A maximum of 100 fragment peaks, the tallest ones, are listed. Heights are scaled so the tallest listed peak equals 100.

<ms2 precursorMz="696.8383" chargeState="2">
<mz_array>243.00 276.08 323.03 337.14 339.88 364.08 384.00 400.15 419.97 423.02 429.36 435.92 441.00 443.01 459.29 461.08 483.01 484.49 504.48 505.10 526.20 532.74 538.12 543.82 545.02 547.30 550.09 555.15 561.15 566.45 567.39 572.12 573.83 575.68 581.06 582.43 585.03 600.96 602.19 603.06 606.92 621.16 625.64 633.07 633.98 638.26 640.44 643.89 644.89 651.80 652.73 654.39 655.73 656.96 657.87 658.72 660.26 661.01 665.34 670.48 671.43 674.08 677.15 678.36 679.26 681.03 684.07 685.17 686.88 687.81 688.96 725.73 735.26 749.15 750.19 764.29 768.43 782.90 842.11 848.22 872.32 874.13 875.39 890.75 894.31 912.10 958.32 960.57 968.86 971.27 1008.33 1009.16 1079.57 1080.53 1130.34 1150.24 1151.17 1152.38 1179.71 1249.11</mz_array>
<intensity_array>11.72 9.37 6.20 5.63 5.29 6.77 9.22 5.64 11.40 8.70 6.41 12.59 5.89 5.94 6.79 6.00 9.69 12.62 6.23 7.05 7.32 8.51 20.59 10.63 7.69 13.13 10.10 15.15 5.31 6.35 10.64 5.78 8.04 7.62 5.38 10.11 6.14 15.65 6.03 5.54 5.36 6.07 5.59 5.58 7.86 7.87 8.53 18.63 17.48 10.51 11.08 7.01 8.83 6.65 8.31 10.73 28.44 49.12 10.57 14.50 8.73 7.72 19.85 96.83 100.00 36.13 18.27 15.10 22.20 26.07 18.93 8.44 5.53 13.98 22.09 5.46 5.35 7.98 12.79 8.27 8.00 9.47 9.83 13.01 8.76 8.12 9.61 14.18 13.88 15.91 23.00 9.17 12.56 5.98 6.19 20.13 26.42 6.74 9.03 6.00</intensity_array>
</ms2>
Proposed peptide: LEAAC[Carbamidomethyl]VETVESGK (confidence 0.90)
Molecular formula: C57H97N15O23S
Monoisotopic mass: 1391.6602 Da
Precursor mass error: +1.3 ppm
Bonds covered: 6 of 12
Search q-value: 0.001
Species: Ceratopteris richardii
Neutral mass: 1391.662 Da
Order not shown by the fragments: L1-E2, E7-T8, E10-K13
Peak annotations: b2 (243.00), y4 (419.97), y9(2+) (504.48), y11(2+) (575.68), precursor-H2O(2+) (687.81), y7 (749.15), y8 (848.22), b8 (874.13), y9 (1008.33), y9 13C (1009.16), y11 (1150.24)

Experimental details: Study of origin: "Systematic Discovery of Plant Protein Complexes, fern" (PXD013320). Sample origin: Ceratopteris richardii. Sample conditions: run type: fraction series; material: frond extract; extract: native extract, size exclusion chromatography. Proteins were subjected to digestion with trypsin. Instrument of acquisition: Orbitrap Fusion. Fragment tolerance: 0.5 m/z.